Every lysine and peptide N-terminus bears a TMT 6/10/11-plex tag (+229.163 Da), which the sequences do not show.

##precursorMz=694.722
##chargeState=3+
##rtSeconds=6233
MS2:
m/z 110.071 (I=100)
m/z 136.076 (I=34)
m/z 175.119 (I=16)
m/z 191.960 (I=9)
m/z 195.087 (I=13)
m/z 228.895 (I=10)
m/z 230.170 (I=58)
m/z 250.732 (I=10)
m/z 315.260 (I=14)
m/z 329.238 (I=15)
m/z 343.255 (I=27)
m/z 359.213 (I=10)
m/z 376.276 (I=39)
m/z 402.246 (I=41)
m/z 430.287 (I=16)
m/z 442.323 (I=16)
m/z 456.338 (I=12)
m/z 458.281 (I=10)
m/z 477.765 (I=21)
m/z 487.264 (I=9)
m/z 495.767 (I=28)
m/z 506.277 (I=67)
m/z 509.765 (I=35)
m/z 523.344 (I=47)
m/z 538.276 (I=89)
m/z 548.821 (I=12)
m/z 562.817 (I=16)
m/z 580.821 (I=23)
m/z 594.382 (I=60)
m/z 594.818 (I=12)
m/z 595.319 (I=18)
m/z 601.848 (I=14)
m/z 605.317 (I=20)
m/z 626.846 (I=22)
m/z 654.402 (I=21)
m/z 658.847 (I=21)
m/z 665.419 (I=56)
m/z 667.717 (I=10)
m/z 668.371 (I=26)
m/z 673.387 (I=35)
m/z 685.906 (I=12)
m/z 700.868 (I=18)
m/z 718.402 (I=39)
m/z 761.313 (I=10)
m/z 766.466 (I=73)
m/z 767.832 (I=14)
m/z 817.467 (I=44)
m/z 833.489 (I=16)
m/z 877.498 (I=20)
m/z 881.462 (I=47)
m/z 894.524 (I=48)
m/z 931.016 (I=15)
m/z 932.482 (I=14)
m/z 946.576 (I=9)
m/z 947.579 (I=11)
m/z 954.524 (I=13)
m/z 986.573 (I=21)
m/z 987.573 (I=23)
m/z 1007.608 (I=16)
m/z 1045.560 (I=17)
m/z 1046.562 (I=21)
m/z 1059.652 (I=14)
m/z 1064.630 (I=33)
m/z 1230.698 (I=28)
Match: EVM(ox)LYHGIQTAAFK
ID confidence: 99%
Alternatives: none close
Formula: C90[13C]8H154N20[15N]2O25S
Explained intensity: 60%
Bonds covered: 13 of 13
Source protein: D-alanine--D-alanine ligase (ddl, A0AAC9M080)
Location: 146-159
Species: Lacticaseibacillus rhamnosus
Residues the ladder does not order: none
Labelled peaks: 110.07 = Imm-H, 136.08 = Imm-Y, 195.09 = internal HG, 230.17 = tag ion, 359.21 = b1, 376.28 = y1, 430.29 = a2, 458.28 = b2, 509.77 = b6^2+, 523.34 = y2, 538.28 = b7^2+, 594.38 = y3, 594.82 = b8^2+, 605.32 = b3, 654.40 = b4-CH4SO, 658.85 = b9^2+, 665.42 = y4, 673.39 = prec-CH4SO^3+, 718.40 = b4, 766.47 = y5, 817.47 = b5-CH4SO, 877.50 = y6-NH3, 881.46 = b5, 894.52 = y6, 954.52 = b6-CH4SO, 1007.61 = y7, 1064.63 = y8

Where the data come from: The sample material stems from Lacticaseibacillus rhamnosus. Sample details: strain: BS-Pro-8 (KCTC 15876BP); material: bacterial vesicles (extracellular vesicles and cell-derived vesicles, pooled); method: TMT 6-plex, nano-LC C18, Orbitrap Exploris 480; tmt channels: extracellular vesicles and cell-derived vesicles. Digestion enzyme: trypsin. MS2 fragmentation method: HCD.